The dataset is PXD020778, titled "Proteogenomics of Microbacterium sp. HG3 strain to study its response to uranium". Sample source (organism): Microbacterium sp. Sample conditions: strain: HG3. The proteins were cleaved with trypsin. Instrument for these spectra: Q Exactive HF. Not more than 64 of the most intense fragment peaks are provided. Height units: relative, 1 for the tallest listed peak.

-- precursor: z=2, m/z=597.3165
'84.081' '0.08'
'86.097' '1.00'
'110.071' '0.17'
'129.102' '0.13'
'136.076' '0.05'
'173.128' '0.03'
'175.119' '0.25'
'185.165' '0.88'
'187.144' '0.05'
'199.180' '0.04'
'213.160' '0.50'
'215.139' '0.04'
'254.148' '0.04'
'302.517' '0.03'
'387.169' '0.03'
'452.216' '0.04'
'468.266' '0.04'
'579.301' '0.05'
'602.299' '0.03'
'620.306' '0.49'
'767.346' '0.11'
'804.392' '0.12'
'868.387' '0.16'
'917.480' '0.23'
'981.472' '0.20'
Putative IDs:
#1 VILTM[Oxidation]PASMSK | 99%
Elemental formula: C51H92N12O16S2; Precursor error: -0.9 ppm; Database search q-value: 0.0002; Observed mass: 1192.618 Da; Order taken from the database: V1-I2, P6-A7, S8-K11
Fragment ions: imm. K-NH3 = 84.081 | imm. L/I = 86.097 | y1-H2O = 129.102 | a2 = 185.165 | internal-LT-CO = 187.144 | b2 = 213.160 | internal-LT = 215.139 | internal-PASM = 387.169 | y4 = 452.216 | y6-H2O = 602.299 | y6 = 620.306 | y7 = 767.346 | y8-CH4SO = 804.392 | y8 = 868.387 | y9-CH4SO = 917.480 | y9 = 981.472